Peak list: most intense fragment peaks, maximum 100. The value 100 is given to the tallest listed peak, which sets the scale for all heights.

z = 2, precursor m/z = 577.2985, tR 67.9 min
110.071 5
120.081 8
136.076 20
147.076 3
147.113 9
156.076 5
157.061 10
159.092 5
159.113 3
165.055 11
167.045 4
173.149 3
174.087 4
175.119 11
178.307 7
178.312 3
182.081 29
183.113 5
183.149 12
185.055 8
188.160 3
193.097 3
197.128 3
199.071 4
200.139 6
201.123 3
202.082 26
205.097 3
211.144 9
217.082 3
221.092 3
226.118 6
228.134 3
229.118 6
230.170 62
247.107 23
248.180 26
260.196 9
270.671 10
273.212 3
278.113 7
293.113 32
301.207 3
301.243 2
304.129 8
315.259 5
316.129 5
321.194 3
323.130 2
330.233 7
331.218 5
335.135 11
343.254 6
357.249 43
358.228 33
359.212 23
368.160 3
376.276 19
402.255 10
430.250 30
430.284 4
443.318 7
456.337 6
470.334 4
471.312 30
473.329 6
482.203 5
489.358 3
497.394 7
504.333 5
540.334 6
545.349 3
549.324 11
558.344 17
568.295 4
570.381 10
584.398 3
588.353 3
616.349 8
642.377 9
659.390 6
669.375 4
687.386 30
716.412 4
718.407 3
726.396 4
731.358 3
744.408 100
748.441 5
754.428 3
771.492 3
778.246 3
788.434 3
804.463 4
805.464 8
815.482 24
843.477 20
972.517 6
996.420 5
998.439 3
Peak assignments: 136.076 = Imm-Y, 182.081 = y1, 230.170 = whole tag, 293.113 = y2-H2O, 330.233 = a1, 358.228 = b1, 443.318 = a2, 471.312 = b2, 540.334 = b3-H2O, 558.344 = b3, 568.295 = p-H2O++, 659.390 = a4, 669.375 = b4-H2O, 687.386 = b4, 716.412 = a5, 726.396 = b5-H2O, 744.408 = b5, 815.482 = a6, 843.477 = b6, 972.517 = b7
Proposed peptides:
  [+229.1629]-QISEGVEY	99%
Modifications: a TMT 6/10/11-plex tag on the N-terminus | Molecular formula: C48[13C]4H81N10[15N]O18 | Precursor error: -3.6 ppm | Matched intensity: 44% | Protein: Myosin light chain kinase, smooth muscle (Mylk, Q6PDN3) | Position in protein: 1590-1597 | Protein's organism: Mus musculus | Measured neutral mass: 1152.582 Da | Specificity: one end was not made by the enzyme | Stretches of unproven order: none

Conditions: Sample source (organism): Mus musculus. Sample conditions: material: jejunal tissue. Proteolysis was carried out with trypsin. For these measurements the instrument was Orbitrap Fusion Lumos and fragmentation was done by HCD.